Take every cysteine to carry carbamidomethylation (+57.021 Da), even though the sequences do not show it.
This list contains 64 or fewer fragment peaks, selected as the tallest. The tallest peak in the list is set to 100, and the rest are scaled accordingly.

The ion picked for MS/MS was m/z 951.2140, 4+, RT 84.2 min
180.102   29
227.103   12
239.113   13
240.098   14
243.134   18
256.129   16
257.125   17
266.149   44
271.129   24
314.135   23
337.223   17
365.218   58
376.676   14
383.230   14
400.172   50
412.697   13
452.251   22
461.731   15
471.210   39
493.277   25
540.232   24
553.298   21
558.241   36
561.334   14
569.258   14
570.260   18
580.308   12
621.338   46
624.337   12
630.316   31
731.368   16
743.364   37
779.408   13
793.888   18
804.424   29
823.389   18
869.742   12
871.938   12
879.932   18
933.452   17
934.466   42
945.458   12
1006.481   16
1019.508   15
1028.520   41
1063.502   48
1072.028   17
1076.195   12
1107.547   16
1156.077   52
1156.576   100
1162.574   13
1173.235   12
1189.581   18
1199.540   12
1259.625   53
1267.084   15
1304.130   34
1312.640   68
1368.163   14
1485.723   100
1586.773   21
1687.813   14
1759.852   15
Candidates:
  (+42.01)-VEEASPPAVQQPTDPASPTVATTPEPVGSDAGDKNATK - 0.90
Mods: acetylation on the N-terminus
Formula: C161H257N43O63
Calculated mass: 3800.8228 Da
Share of listed intensity explained: 76%
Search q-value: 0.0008
Protein match: DNA (cytosine-5)-methyltransferase 3A (DNMT3A, Q9Y6K1)
Residues: 239-276
Neutral mass: 3800.827 Da
Order not fixed by the main ion series: V1-E2, P6-A8, V9-Q11, P12-D14, P18-V20, P24-E25, S29-D30, A31-D33, K34-K38
Labelled peaks:
180.102   29 (?)
227.103   12 (int. PE)
239.113   13 (?)
240.098   14 (?)
243.134   18 (a(2))
256.129   16 (int. ASP)
257.125   17 (int. QQ)
266.149   44 (int. PPA)
271.129   24 (b(2))
314.135   23 (int. PTD)
337.223   17 (?)
365.218   58 (int. PPAV)
376.676   14 (?)
383.230   14 (?)
400.172   50 (b(3))
412.697   13 (?)
452.251   22 (?)
461.731   15 (?)
471.210   39 (b(4))
493.277   25 (int. PPAVQ)
540.232   24 (b(5)-H2O)
553.298   21 (int. PASPTV)
558.241   36 (b(5))
561.334   14 (y(5))
569.258   14 (int. PTDPAS)
570.260   18 (?)
580.308   12 (?)
621.338   46 (int. PPAVQQ)
624.337   12 (?)
630.316   31 (y(13) 2+)
731.368   16 (?)
743.364   37 (y(15) 2+)
779.408   13 (?)
793.888   18 (y(16) 2+)
804.424   29 (y(8))
823.389   18 (b(8))
869.742   12 (?)
871.938   12 (?)
879.932   18 (y(18) 2+)
933.452   17 (?)
934.466   42 (?)
945.458   12 (?)
1006.481   16 (y(10))
1019.508   15 (y(21)-H2O 2+)
1028.520   41 (y(21) 2+)
1063.502   48 (y(11))
1072.028   17 (y(22) 2+)
1076.195   12 (?)
1107.547   16 (y(23) 2+)
1156.077   52 (y(24) 2+)
1156.576   100 (y(24) 2+ 13C)
1162.574   13 (y(12))
1173.235   12 (?)
1189.581   18 (?)
1199.540   12 (?)
1259.625   53 (y(13))
1267.084   15 (?)
1304.130   34 (y(27)-NH3 2+)
1312.640   68 (y(27) 2+)
1368.163   14 (y(28)-NH3 2+)
1485.723   100 (y(15))
1586.773   21 (y(16))
1687.813   14 (y(17))
1759.852   15 (?)

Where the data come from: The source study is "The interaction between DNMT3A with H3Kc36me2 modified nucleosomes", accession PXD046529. Sample from Homo sapiens. Sample conditions: material: recombinant DNMT3A1 (1-427) in complex with H3Kc36me2 nucleosomes; treatment: EDC/sulfo-NHS cross-linking; extract: gel bands above DNMT3A1 1-427, tryptic digest. The digestion used trypsin. Instrument: Orbitrap Fusion Lumos.